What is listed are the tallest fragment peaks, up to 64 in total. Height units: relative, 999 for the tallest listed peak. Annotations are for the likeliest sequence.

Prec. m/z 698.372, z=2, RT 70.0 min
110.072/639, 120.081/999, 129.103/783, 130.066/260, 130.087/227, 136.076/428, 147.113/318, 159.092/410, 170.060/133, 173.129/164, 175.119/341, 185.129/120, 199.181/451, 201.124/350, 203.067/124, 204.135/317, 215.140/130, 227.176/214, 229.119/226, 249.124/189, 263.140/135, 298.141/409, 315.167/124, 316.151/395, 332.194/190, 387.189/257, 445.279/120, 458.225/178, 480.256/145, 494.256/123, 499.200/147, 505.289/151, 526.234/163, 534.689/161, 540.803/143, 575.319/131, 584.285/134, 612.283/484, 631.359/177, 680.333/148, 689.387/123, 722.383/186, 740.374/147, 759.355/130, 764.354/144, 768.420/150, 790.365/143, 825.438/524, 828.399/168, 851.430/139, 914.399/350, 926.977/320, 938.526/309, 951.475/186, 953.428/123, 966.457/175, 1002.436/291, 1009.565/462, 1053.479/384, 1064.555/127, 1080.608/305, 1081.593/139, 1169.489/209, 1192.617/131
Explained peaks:
110.072 → immonium H
129.103 → y1-18
130.087 → y1-17
147.113 → y1
159.092 → immonium W
203.067 → b2
204.135 → y2
298.141 → b3-18
315.167 → y3-17
316.151 → b3
332.194 → y3
387.189 → b4
445.279 → y4
458.225 → b5
494.256 → int. LGHW
505.289 → y9(2+)
540.803 → y10(2+)
631.359 → y5
768.420 → y6
825.438 → y7
938.526 → y8
951.475 → b9
1009.565 → y9
1064.555 → b10
1080.608 → y10
1192.617 → b11
Call: DSLAALGHWIQGK [0.99]
Molecular formula: C63H98N18O18; Matched intensity: 45%; Bonds covered: 11 of 12; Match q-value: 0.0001; From protein: Metalloendopeptidase OMA1, mitochondrial (oma1, E9QBI7); Neutral mass: 1394.729 Da; Order not fixed by the main ion series: D1-S2

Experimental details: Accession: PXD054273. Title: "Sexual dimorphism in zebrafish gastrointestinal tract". The specimen is from Danio rerio. GI tract homogenized in 1% SDS with sonication; proteins run ~2 cm into 12% SDS-PAGE, in-gel reduction, alkylation and trypsin digestion; peptides extracted with formic acid/acetonitrile; label-free LC-MS/MS on Q Exactive HF. Experimental condition: material: gastrointestinal tract. Proteins were subjected to digestion with trypsin. MS2 spectra: HCD, acquired on Q Exactive HF.